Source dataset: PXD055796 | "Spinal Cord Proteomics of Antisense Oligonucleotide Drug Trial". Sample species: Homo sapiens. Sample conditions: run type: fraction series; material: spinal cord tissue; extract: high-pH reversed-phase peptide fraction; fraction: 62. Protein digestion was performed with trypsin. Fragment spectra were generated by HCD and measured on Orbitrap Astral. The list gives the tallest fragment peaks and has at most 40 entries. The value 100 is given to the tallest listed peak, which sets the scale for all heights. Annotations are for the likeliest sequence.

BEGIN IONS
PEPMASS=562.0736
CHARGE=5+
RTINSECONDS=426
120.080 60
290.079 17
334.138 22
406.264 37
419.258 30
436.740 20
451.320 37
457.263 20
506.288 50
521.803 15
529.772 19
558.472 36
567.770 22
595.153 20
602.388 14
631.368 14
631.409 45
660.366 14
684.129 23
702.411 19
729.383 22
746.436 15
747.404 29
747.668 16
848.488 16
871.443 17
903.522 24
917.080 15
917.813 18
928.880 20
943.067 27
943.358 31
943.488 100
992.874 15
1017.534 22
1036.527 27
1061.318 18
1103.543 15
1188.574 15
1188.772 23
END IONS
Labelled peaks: F immonium at 120.080; b1+ at 419.258; y1+ at 451.320; b2+ at 506.288; p-H2O^5 at 558.472; y3+ at 631.409; b4+ at 660.366; b5-H2O+ at 729.383; y4+ at 746.436; b5+ at 747.404
Leading candidate: [TMTpro]-NSPGSFIC[Carbamidomethyl]EC[Carbamidomethyl]SSESTLDPT[Dehydrated]K[TMTpro] 0.40